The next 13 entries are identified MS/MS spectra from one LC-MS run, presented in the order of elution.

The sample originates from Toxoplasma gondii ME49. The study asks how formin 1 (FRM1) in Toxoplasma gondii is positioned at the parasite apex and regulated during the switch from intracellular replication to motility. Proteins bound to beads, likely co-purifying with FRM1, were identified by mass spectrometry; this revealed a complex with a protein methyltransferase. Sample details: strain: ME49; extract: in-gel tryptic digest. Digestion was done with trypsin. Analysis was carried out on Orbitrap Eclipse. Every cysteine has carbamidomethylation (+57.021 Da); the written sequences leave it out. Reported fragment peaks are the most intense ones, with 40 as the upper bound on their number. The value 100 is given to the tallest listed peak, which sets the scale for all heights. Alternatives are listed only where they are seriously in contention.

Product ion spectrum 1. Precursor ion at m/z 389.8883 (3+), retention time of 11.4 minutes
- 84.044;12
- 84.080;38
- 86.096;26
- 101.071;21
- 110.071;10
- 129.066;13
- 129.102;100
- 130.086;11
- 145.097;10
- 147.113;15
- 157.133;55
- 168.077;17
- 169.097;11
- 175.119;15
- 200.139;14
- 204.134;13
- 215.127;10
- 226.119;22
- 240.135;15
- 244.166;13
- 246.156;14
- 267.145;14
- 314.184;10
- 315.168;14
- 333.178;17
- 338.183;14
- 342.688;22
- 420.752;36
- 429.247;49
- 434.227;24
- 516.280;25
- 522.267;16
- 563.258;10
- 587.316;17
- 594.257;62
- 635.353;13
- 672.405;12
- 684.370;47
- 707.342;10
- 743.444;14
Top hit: QGVAKPASPQGK
Confidence in the match: very strong, 99%
Also possible: none in contention
Modified residues: none; Share of listed intensity explained: 52%; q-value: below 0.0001; Measured neutral mass: 1166.643 Da
Fragment assignments: 84.044 immonium Q-NH3, 84.080 immonium K-NH3, 101.071 a1+, 129.102 y1-H2O+, 130.086 y1-NH3+, 147.113 y1+, 168.077 b2-H2O+, 204.134 y2+, 215.127 y4++, 267.145 b3-H2O+, 314.184 y3-H2O+, 315.168 y3-NH3+, 338.183 b4-H2O+, 342.688 y7++, 429.247 y4+, 516.280 y5+, 587.316 y6+, 635.353 b7-NH3+, 684.370 y7+

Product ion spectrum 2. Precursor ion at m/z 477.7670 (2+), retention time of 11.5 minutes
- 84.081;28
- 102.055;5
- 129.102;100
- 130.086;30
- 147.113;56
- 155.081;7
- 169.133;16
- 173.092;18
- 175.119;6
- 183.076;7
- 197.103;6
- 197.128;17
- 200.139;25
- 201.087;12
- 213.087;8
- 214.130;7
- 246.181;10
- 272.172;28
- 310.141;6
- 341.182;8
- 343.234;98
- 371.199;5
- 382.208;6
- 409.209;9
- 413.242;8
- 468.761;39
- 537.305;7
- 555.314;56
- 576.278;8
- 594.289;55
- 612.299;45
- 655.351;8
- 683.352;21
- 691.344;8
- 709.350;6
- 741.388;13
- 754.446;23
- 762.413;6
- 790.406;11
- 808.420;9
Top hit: EAAKPDPVK
Confidence in the match: very strong, 99%
Also possible: none in contention
Modified residues: none; Share of listed intensity explained: 86%; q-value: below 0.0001; Measured neutral mass: 953.519 Da
Fragment assignments: 84.081 immonium K-NH3, 102.055 a1+, 129.102 y1-H2O+, 130.086 y1-NH3+, 147.113 y1+, 169.133 int(PV-CO), 173.092 a2+, 183.076 b2-H2O+, 197.128 int(PV), 200.139 int(AK), 201.087 b2+, 213.087 int(PD), 246.181 y2+, 310.141 int(PDP), 341.182 int(KPD), 343.234 y3+, 382.208 b4-H2O+, 409.209 int(PDPV), 413.242 y8++, 468.761 parent-H2O++, 537.305 y5-H2O+, 555.314 y5+, 594.289 b6-H2O+, 612.299 b6+, 691.344 b7-H2O+, 709.350 b7+, 754.446 y7+, 790.406 b8-H2O+, 808.420 b8+

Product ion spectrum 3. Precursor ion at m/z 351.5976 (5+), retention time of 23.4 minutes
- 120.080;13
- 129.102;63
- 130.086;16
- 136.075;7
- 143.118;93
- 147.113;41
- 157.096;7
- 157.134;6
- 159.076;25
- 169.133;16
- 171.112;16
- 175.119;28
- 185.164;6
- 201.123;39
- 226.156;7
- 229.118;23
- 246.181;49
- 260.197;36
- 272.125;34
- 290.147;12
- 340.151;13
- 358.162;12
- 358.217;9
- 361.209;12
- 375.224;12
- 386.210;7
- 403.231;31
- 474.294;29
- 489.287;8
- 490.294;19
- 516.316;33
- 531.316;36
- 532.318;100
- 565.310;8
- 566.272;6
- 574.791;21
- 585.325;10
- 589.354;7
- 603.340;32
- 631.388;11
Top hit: LAPVPKPNDKEFKDR
Confidence in the match: strong, 90%
Also possible: none in contention
Modified residues: none; Share of listed intensity explained: 11%; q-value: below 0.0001; Measured neutral mass: 1752.952 Da
Fragment assignments: 120.080 immonium F, 157.134 a2+, 175.119 y1+, 290.147 y2+, 565.310 y4+, 566.272 y9-NH3++, 574.791 y9++, 585.325 parent+++

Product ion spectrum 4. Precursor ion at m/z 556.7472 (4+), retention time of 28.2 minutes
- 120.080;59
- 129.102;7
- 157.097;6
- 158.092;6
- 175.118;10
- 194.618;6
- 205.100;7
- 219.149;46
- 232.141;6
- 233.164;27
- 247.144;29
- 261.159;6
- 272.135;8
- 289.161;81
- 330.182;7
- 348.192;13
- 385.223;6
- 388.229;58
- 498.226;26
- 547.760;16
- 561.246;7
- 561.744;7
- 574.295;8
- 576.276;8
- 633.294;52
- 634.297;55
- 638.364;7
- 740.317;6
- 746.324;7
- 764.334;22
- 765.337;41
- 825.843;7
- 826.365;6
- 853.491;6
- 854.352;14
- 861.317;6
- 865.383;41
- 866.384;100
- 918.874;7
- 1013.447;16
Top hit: FLNDDQHNHVEEGDGEVGGR
Confidence in the match: strong, 90%
Also possible: none in contention
Modified residues: none; Share of listed intensity explained: 38%; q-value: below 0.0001; Measured neutral mass: 2222.960 Da
Fragment assignments: 120.080 immonium F, 158.092 y1-NH3+, 175.118 y1+, 194.618 y4++, 232.141 y2+, 233.164 a2+, 261.159 b2+, 272.135 y3-NH3+, 289.161 y3+, 388.229 y4+, 561.246 b9++, 561.744 b9++ M+1, 574.295 y6+, 746.324 y14++, 825.843 b14++, 854.352 b15++, 918.874 b16++
Further peaks fit a co-eluting peptide: VFTMGAENSR (2+), giving 247.144 b2+, 348.192 b3+, 576.276 y5+, 633.294 y6+, 764.334 y7+, 865.383 y8+

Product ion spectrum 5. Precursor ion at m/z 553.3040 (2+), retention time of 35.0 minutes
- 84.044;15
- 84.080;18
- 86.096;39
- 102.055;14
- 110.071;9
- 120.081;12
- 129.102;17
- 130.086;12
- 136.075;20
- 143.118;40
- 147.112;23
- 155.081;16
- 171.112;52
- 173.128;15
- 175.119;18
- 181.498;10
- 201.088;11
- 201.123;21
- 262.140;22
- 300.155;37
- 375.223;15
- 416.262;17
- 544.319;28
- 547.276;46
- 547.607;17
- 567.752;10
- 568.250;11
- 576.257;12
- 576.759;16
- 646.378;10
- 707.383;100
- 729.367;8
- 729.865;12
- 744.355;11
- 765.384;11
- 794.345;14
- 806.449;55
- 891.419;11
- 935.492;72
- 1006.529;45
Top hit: VAEVYQIQR
Confidence in the match: very strong, 99%
Also possible: none in contention
Modified residues: none; Share of listed intensity explained: 60%; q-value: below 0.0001; Measured neutral mass: 1104.593 Da
Fragment assignments: 84.044 immonium E-H2O, 86.096 immonium L/I, 102.055 immonium E, 136.075 immonium Y, 143.118 a2+, 171.112 b2+, 175.119 y1+, 201.088 int(AE), 300.155 b3+, 416.262 y3+, 544.319 y4+, 707.383 y5+, 806.449 y6+, 935.492 y7+, 1006.529 y8+

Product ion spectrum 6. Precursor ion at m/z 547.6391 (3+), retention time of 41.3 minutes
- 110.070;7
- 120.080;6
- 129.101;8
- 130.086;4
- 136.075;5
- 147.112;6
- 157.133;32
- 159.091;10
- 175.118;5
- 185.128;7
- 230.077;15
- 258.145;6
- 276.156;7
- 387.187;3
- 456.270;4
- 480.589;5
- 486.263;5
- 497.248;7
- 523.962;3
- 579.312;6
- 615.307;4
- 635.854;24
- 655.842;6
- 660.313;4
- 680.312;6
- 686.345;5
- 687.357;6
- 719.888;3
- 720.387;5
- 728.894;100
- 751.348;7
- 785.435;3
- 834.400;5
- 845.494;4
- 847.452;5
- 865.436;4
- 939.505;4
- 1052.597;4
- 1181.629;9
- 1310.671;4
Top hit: AIWLRPKEEIEEK
Confidence in the match: very strong, 99%
Also possible: none in contention
Modified residues: none; Share of listed intensity explained: 65%; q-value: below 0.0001; Measured neutral mass: 1639.895 Da
Fragment assignments: 129.101 y1-H2O+, 130.086 y1-NH3+, 147.112 y1+, 157.133 a2+, 159.091 immonium W, 185.128 b2+, 258.145 y2-H2O+, 276.156 y2+, 387.187 y3-H2O+, 456.270 int(WLR), 486.263 y11+++, 523.962 y12+++, 579.312 y9++, 635.854 y10++, 719.888 y11-H2O++, 720.387 y11-NH3++, 728.894 y11++, 785.435 y12++

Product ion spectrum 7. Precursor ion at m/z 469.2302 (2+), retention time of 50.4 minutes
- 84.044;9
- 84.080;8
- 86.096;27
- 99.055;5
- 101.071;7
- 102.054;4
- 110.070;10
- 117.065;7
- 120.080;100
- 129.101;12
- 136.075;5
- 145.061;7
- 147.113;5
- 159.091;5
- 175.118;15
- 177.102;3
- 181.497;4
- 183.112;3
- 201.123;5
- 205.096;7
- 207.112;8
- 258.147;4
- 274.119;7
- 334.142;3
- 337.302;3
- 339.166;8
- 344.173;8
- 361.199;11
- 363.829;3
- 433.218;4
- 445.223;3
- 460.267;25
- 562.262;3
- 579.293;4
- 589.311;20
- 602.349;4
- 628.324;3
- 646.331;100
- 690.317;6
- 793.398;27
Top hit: GSFGEVWR
Confidence in the match: very strong, 99%
Also possible: none in contention
Modified residues: none; Share of listed intensity explained: 72%; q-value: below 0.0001; Measured neutral mass: 936.446 Da
Fragment assignments: 84.044 immonium E-H2O, 102.054 immonium E, 117.065 a2+, 120.080 immonium F, 145.061 b2+, 159.091 immonium W, 175.118 y1+, 177.102 int(FG-CO), 205.096 int(FG), 274.119 b3-H2O+, 334.142 int(FGE), 344.173 y2-NH3+, 361.199 y2+, 460.267 y3+, 589.311 y4+, 628.324 y5-H2O+, 646.331 y5+, 793.398 y6+

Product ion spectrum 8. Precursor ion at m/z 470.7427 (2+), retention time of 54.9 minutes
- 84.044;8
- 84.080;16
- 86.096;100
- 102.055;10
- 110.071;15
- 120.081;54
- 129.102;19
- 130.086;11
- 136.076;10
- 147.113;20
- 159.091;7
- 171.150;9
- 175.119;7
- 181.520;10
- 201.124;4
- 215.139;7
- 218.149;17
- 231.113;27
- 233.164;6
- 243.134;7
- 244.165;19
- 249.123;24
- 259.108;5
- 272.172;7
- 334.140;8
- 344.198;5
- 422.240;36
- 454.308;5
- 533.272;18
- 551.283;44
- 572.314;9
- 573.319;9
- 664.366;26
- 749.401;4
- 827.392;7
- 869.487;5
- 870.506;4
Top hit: EFIEGFAK
Confidence in the match: very strong, 99%
Also possible: none in contention
Modified residues: none; Share of listed intensity explained: 72%; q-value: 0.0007; Measured neutral mass: 939.471 Da
Fragment assignments: 84.044 immonium E-H2O, 84.080 immonium K-NH3, 86.096 immonium L/I, 102.055 a1+, 120.081 immonium F, 129.102 y1-H2O+, 130.086 y1-NH3+, 147.113 y1+, 201.124 y2-NH3+, 215.139 int(IE-CO), 218.149 y2+, 243.134 int(IE), 249.123 a2+, 259.108 b2-H2O+, 334.140 int(EGF), 422.240 y4+, 533.272 y5-H2O+, 551.283 y5+, 664.366 y6+

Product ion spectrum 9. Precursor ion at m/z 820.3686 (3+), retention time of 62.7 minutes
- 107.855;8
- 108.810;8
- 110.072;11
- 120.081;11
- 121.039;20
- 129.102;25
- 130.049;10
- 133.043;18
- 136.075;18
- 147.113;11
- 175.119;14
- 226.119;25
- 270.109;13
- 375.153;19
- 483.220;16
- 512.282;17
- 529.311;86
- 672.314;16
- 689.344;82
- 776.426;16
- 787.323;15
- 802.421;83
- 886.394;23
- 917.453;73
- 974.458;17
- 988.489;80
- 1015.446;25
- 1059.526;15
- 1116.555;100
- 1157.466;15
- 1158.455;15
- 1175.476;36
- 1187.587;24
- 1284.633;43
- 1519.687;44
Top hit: SGETPSGNGVECPAGAADICPGSLR
Confidence in the match: very strong, 99%
Also possible: none in contention
Modified residues: only the fixed ones; Share of listed intensity explained: 80%; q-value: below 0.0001; Measured neutral mass: 2458.084 Da
Fragment assignments: 133.043 immonium C(cam), 175.119 y1+, 226.119 int(PAG), 375.153 b4+, 483.220 int(PAGAAD), 512.282 y5-NH3+, 529.311 y5+, 672.314 y6-NH3+, 689.344 y6+, 787.323 b9+, 802.421 y7+, 886.394 b10+, 917.453 y8+, 988.489 y9+, 1015.446 b11+, 1059.526 y10+, 1116.555 y11+, 1157.466 b12-H2O+, 1158.455 b12-NH3+, 1175.476 b12+, 1187.587 y12+, 1284.633 y13+

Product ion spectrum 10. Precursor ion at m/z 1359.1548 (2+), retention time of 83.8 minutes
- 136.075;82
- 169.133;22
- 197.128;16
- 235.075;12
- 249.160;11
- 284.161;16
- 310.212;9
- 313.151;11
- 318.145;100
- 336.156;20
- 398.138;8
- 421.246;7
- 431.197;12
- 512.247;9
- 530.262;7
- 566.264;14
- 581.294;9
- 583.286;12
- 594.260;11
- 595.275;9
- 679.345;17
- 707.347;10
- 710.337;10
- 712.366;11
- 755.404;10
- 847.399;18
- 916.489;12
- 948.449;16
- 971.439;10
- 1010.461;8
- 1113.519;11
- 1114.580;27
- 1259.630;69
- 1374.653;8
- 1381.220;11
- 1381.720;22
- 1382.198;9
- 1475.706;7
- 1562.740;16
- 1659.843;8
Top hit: ATYIPVSM[+15.9949]YLSTDPTLTHEYEAAK
Confidence in the match: strong, 90%
Also possible: none in contention
Modified residues: oxidation on M8; Share of listed intensity explained: 69%; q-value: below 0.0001; Measured neutral mass: 2716.295 Da
Fragment assignments: 136.075 immonium Y, 169.133 int(PV-CO), 197.128 int(PV), 235.075 int(SM[+15.9949]), 284.161 int(PVS), 310.212 int(IPV), 318.145 b3-H2O+, 336.156 b3+, 398.138 int(SM[+15.9949]Y), 431.197 int(PVSM[+15.9949]), 581.294 y5+, 594.260 int(PVSM[+15.9949]Y), 679.345 int(PTLTHE), 707.347 int(PVSM[+15.9949]YL), 710.337 y6+, 847.399 y7+, 948.449 y8+, 1259.630 y11+, 1374.653 y12+, 1475.706 y13+, 1562.740 y14+

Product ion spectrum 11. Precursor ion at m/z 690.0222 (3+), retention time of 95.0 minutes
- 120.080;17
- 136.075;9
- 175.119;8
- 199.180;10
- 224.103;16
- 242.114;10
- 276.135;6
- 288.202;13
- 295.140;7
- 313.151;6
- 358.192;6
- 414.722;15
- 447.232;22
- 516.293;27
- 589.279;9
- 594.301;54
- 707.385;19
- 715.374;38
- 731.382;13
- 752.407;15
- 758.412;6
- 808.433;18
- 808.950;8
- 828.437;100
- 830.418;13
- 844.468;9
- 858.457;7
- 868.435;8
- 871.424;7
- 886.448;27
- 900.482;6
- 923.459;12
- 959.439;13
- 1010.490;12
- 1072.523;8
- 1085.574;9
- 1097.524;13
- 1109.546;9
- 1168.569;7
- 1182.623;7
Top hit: LLNAFQAAAASSDTLFSNAR
Confidence in the match: very strong, 99%
Also possible: none in contention
Modified residues: none; Share of listed intensity explained: 31%; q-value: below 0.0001; Measured neutral mass: 2067.045 Da
Fragment assignments: 120.080 immonium F, 175.119 y1+, 199.180 a2+, 447.232 y4+, 594.301 y5+, 707.385 y6+, 808.433 y7+, 923.459 y8+, 1010.490 y9+, 1097.524 y10+, 1168.569 y11+

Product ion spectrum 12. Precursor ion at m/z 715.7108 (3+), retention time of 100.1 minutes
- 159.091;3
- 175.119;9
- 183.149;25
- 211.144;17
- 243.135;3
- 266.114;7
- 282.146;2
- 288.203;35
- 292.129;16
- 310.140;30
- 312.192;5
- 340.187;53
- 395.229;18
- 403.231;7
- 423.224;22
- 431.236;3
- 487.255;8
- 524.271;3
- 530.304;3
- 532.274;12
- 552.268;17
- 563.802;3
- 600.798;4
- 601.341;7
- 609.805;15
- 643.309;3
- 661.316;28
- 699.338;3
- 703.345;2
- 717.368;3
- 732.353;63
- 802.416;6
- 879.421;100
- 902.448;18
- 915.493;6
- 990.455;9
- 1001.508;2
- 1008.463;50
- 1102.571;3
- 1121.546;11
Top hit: KADM[+15.9949]LQVLQTVWDAVQQR
Confidence in the match: strong, 90%
Also possible: none in contention
Modified residues: oxidation on M4; Share of listed intensity explained: 11%; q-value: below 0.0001; Measured neutral mass: 2144.111 Da
Fragment assignments: 159.091 immonium W, 175.119 y1+, 431.236 y3+, 530.304 y4+, 563.802 b10-H2O++, 601.341 y5+, 699.338 y6-NH3+, 703.345 b6+, 802.416 b7+, 902.448 y7+, 915.493 b8+, 1001.508 y8+, 1102.571 y9+

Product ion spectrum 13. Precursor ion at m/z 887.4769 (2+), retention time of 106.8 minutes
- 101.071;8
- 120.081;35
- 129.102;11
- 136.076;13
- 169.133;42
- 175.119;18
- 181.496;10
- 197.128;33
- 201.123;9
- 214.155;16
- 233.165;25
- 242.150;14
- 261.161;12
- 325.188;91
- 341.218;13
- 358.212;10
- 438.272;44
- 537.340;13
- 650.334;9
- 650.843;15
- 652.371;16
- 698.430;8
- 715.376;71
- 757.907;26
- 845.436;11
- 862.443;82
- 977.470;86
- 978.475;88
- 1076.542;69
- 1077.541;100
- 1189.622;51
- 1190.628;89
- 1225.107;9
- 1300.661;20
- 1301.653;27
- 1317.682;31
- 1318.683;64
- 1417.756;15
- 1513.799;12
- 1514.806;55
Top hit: FLPVQLVDFPSELNR
Confidence in the match: very strong, 99%
Also possible: none in contention
Modified residues: none; Share of listed intensity explained: 69%; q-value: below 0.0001; Measured neutral mass: 1772.939 Da
Fragment assignments: 101.071 immonium Q, 120.081 immonium F, 169.133 int(PV-CO), 175.119 y1+, 197.128 int(PV), 214.155 int(QL-CO), 233.165 a2+, 242.150 int(QL), 261.161 b2+, 325.188 int(PVQ), 341.218 int(VQL), 358.212 b3+, 438.272 int(LPVQ), 537.340 int(PVQLV), 650.334 y11-H2O++, 652.371 int(PVQLVD), 698.430 b6+, 715.376 y6+, 862.443 y7+, 977.470 y8+, 978.475 y8+ M+1, 1076.542 y9+, 1189.622 y10+, 1300.661 y11-NH3+, 1301.653 y11-NH3+ M+1, 1317.682 y11+, 1513.799 y13+